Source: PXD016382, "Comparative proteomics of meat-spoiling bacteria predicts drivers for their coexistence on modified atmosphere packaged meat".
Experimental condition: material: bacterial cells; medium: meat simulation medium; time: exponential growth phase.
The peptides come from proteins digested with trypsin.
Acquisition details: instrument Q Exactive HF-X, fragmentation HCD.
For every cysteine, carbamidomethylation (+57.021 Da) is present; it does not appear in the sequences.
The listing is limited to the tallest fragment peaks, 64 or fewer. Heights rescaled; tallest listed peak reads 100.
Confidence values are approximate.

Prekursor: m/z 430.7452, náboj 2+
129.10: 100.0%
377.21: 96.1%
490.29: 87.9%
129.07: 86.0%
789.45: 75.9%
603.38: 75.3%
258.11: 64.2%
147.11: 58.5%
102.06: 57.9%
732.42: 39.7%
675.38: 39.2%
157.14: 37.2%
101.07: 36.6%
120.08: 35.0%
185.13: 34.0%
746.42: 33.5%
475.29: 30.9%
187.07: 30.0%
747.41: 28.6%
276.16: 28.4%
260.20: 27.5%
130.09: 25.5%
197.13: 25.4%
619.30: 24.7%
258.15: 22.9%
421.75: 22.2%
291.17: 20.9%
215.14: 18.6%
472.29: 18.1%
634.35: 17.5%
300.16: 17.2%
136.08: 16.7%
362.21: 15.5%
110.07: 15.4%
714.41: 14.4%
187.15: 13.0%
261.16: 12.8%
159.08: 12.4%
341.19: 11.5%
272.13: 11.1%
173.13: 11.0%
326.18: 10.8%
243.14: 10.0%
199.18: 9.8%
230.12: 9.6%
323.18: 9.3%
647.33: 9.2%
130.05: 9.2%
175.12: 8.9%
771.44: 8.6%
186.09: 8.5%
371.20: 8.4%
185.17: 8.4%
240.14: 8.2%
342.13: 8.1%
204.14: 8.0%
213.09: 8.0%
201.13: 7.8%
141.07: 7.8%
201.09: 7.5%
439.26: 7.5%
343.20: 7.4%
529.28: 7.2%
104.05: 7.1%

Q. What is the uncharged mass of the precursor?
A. Computed: 859.476 Da. Method: (m/z − 1.00728) × 2.

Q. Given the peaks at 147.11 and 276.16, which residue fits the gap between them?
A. Subtraction gives 129.05, which matches the residue mass of glutamate (E) (129.04).

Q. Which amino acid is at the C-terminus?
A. That is lysine (K).

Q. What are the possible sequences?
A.
- AGEILTEK (almost certain)

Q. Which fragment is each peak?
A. [(101.07, "a2"), (102.06, "immonium E"), (129.07, "b2"), (129.10, "y1-H2O"), (130.09, "y1-NH3"), (147.11, "y1"), (159.08, "GE-CO internal"), (187.07, "GE internal"), (187.15, "LT-CO internal"), (197.13, "LT-H2O internal"), (215.14, "LT internal"), (230.12, "a3"), (243.14, "EI internal"), (258.11, "b3"), (258.15, "y2-H2O"), (276.16, "y2"), (300.16, "GEI internal"), (343.20, "a4"), (371.20, "b4"), (377.21, "y3"), (472.29, "y4-H2O"), (490.29, "y4"), (603.38, "y5"), (714.41, "y6-H2O"), (732.42, "y6"), (771.44, "y7-H2O"), (789.45, "y7")]

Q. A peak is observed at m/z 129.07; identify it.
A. Assignment for m/z 129.07: b2, i.e. the first 2 residues (AG), charge 1+.